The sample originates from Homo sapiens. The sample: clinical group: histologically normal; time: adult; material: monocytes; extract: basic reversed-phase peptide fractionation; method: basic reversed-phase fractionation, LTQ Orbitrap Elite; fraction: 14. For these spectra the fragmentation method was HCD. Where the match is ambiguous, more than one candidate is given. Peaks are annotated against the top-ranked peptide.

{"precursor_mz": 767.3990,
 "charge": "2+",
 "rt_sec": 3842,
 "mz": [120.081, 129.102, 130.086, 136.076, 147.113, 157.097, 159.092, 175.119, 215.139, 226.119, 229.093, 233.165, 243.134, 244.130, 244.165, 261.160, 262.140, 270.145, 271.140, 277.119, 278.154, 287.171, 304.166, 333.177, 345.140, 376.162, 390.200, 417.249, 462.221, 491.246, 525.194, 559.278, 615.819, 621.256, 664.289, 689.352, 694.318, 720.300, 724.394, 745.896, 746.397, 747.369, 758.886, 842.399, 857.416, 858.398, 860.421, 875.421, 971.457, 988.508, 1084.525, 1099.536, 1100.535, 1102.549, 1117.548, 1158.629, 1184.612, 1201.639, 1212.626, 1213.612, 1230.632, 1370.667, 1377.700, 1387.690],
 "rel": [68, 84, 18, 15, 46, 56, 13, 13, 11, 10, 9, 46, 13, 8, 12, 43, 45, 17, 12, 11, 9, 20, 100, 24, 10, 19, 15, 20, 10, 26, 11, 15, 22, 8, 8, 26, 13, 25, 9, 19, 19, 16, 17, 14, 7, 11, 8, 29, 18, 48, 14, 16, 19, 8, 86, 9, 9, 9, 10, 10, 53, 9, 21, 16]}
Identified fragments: [(120.081, "imm. F"), (129.102, "a_1"), (130.086, "y_1-NH3"), (147.113, "y_1"), (157.097, "b_1"), (215.139, "IE-CO internal"), (233.165, "FI-CO internal"), (243.134, "IE internal"), (244.130, "y_2-H2O"), (261.160, "FI internal"), (262.140, "y_2"), (304.166, "b_2"), (333.177, "y_3"), (390.200, "FIE internal"), (417.249, "b_3"), (462.221, "y_4"), (559.278, "y_9^2"), (615.819, "y_10^2"), (689.352, "y_11^2"), (747.369, "y_6"), (758.886, "precursor-NH3^2"), (857.416, "y_7-H2O"), (858.398, "y_7-NH3"), (875.421, "y_7"), (988.508, "y_8"), (1099.536, "y_9-H2O"), (1100.535, "y_9-H2O iso1"), (1117.548, "y_9"), (1212.626, "y_10-H2O"), (1213.612, "y_10-NH3"), (1230.632, "y_10"), (1370.667, "b_11-NH3"), (1377.700, "y_11"), (1387.690, "b_11")]
Best match: (carb)-LFIELQREEADK
Reliability: 99%
Chemical formula: C67H108N18O23 | Error: -0.0 ppm | Matched intensity: 72% | Cleavages seen: 10 of 11 | Protein match: Heterogeneous nuclear ribonucleoprotein U-like protein 1 (HNRNPUL1, Q9BUJ2) | Position in protein: 578-589 | Organism: Homo sapiens